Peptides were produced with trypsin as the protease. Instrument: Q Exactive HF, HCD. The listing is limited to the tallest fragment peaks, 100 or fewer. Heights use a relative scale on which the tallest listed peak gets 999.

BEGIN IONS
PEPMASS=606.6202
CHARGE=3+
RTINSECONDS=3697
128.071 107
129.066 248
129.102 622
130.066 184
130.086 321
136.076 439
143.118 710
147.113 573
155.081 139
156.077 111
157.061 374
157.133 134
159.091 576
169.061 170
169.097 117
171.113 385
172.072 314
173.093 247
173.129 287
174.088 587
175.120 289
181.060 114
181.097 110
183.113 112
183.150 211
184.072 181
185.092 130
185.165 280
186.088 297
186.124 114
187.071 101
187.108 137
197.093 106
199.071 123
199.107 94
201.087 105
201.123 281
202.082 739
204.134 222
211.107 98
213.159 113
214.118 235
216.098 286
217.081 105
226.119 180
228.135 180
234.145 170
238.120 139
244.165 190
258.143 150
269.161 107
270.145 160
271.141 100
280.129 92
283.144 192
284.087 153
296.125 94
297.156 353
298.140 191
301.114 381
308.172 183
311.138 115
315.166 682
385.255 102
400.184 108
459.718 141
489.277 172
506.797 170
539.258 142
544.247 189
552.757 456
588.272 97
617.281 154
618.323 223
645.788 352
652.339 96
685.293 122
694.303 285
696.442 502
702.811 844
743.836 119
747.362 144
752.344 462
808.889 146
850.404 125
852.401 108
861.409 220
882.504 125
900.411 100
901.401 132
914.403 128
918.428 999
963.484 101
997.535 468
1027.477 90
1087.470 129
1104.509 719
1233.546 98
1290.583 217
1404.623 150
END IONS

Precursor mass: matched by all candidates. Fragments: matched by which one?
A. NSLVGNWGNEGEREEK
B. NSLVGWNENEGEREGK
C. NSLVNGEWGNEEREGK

Answer: C
Matched b and y ions stand at 11 for A, 14 for B and 22 for C.

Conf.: 99%
Assigned peaks: 129.102 is y1-H2O, 130.086 is y1-NH3, 147.113 is y1, 159.091 is immonium W, 169.061 is GE-H2O internal, 172.072 is NG internal, 173.129 is SL-CO internal, 174.088 is a2, 183.113 is SL-H2O internal, 184.072 is b2-H2O, 185.165 is LV-CO internal, 186.124 is y2-H2O, 187.071 is GE internal, 187.108 is y2-NH3, 201.123 is SL internal, 202.082 is b2, 204.134 is y2, 213.159 is LV internal, 214.118 is VN internal, 271.141 is VNG internal, 297.156 is b3-H2O, 298.140 is b3-NH3, 301.114 is NGE internal, 315.166 is b3, 400.184 is VNGE internal, 459.718 is y8++, 489.277 is y4, 544.247 is y9-NH3++, 552.757 is y9++, 617.281 is y10++, 618.323 is y5, 645.788 is y11++, 694.303 is y12-NH3++, 702.811 is y12++, 743.836 is y13-NH3++, 747.362 is y6, 752.344 is y13++, 808.889 is y14++, 852.401 is y15++, 861.409 is y7, 900.411 is b8, 901.401 is y8-NH3, 918.428 is y8, 1087.470 is y9-NH3, 1104.509 is y9, 1233.546 is y10, 1290.583 is y11, 1404.623 is y12